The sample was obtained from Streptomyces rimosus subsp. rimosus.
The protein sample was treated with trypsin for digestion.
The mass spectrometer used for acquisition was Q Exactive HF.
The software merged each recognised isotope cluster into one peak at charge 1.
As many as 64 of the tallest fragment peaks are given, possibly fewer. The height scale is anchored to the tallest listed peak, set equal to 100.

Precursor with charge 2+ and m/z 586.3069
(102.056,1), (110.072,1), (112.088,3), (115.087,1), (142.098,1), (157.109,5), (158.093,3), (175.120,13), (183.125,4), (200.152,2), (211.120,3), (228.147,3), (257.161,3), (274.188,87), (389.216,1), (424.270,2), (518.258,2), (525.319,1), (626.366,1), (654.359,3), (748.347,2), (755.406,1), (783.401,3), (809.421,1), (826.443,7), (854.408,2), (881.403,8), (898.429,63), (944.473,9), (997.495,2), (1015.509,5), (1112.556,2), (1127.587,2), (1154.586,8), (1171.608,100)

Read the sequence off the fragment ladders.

Precursor neutral mass is 1170.599 Da (m/z 586.3069, charge state 2+).

Reading the y ions from the C-terminus, with water plus a proton (19.018) as the start:
y1 175.120: +156.102 = R
y2 274.188: +99.068 = V
y3 389.216: +115.028 = D
y4 518.258: +129.042 = E
y6 748.347: +230.089 = possibly E + T, or M + V
y8 944.473: +196.126 = possibly P + V
y9 1015.509: +71.036 = A
Step from the final y ion to the whole peptide (MH+): 156.10 = R

b series, read from the N-terminus, beginning at a proton (1.007):
b2 228.147: +227.140 = possibly A + R, or L/I + N, or Q + V
b4 424.270: +196.123 = possibly P + V
b5 525.319: +101.049 = T
b6 654.359: +129.040 = E
b7 783.401: +129.042 = E
b8 898.429: +115.028 = D
b9 997.495: +99.066 = V
The last b ion falls 156.10 short of MH+ minus water, which corresponds to R

Result: RA[196.123]TEEDVR, incomplete where a mass is shown.

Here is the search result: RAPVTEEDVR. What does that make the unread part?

PV weighs 196.121, for the gap of 196.123.
The peptide's calculated mass is 1170.599 Da.

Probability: 0.99
Identified fragments:
- y_1+, 175.120
- y_2+, 274.188
- y_3+, 389.216
- y_4+, 518.258
- y_6+, 748.347
- y_8+, 944.473
- y_9+, 1015.509
- b_2+, 228.147
- b_4+, 424.270
- b_5+, 525.319
- b_6+, 654.359
- b_7+, 783.401
- b_8+, 898.429
- b_9+, 997.495
- y_1-H2O+, 157.109
- y_1-NH3+, 158.093
- y_2-NH3+, 257.161
- b_2-NH3+, 211.120
- b_8-NH3+, 881.403
- a_2+, 200.152
- a_6+, 626.366
- a_7+, 755.406
- p+, 1171.608
- immonium E, 102.056
- immonium R-NH3, 112.088